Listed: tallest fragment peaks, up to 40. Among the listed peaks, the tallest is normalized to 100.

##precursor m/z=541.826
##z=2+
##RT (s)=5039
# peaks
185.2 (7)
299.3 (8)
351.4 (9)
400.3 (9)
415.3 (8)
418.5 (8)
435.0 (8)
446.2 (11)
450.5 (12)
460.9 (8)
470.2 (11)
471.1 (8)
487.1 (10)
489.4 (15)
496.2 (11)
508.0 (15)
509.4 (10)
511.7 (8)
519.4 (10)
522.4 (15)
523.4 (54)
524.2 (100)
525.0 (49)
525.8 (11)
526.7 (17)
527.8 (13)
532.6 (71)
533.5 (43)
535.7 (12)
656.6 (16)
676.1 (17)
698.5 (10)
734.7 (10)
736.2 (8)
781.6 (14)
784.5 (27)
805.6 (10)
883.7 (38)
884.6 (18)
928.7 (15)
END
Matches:
1. AQVQLQLFK(+8)	99%
Mods: a heavy SILAC label on K9 | Molecular formula: C44[13C]6H83N11[15N]2O13 | Share of listed intensity explained: 38% | Bonds covered: 6 of 8 | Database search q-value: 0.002 | Protein match: Structural maintenance of chromosomes protein 1A (Smc1a, Q9CU62) | Protein's organism: Mus musculus | Neutral mass: 1081.637 Da
Marked peaks:
b3+: 299.3
y3+: 415.3
b5-H2O+: 522.4
b5-NH3+: 523.4
parent-H2O++: 532.6
y5+: 656.6
b7+: 781.6
y6+: 784.5
y7+: 883.7
y7+ M+1: 884.6
b8+: 928.7

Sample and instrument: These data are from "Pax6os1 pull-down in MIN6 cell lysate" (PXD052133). Derived from Mus musculus. The sample: strain: MIN6; material: cell lysate; treatment: RNA pull-down; bait: Pax6os1 (heavy) mixed with Slc16a1 3' UTR control (light). For digestion, trypsin was used. The mass spectrometer used was Orbitrap Fusion, with CID as the fragmentation method. Fragment masses are of low resolution, good to about 0.5 m/z.